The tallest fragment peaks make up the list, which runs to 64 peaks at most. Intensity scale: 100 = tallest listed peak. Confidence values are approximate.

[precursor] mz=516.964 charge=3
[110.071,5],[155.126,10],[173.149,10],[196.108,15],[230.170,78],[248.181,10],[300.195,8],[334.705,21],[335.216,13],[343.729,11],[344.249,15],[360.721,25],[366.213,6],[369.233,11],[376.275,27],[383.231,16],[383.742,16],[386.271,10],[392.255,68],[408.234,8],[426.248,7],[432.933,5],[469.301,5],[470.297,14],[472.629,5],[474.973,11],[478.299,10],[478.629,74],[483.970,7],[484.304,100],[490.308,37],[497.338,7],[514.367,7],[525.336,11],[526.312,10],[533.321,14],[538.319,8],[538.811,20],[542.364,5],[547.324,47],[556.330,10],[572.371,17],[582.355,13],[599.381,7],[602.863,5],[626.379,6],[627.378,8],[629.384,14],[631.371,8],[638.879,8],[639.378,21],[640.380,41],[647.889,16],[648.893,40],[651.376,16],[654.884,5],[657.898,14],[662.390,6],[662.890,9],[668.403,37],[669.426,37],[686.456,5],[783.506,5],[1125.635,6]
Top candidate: [+229.1629]-RGVGS[+79.9663]PPGRK[+229.1629] [very high, 99%]
Elemental formula: C58[13C]8H116N19[15N]2O19P
Monoisotopic mass: 1547.8703 Da
Share of listed intensity explained: 48%
Cleavages seen: 6 of 9
Source protein: Histone-lysine N-methyltransferase NSD2 (NSD2, O96028)
Protein positions: 433-442
Species: Homo sapiens
Precursor neutral mass: 1547.870 Da
Peak labels:
376.28,y1
686.46,y4
343.73,y4 2+
783.51,y5
392.26,y5 2+
386.27,b1
542.36,b3
599.38,b4
300.20,b4 2+
572.37,y3-NH3
669.43,y4-NH3
335.22,y4-NH3 2+
383.74,y5-NH3 2+
533.32,y9-H3PO4 2+
525.34,b3-NH3
582.36,b4-NH3
668.40,b5-H3PO4
334.71,b5-H3PO4 2+
383.23,b6-H3PO4 2+
538.32,b9-H3PO4 2+
514.37,a3
484.30,p-H3PO4 3+
408.23,internal PPGR
230.17,intact tag

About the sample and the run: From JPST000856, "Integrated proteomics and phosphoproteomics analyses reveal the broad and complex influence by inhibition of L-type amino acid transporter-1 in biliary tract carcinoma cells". The sample analysed here came from Homo sapiens. Proteolysis was carried out with trypsin. Instrument | Q Exactive.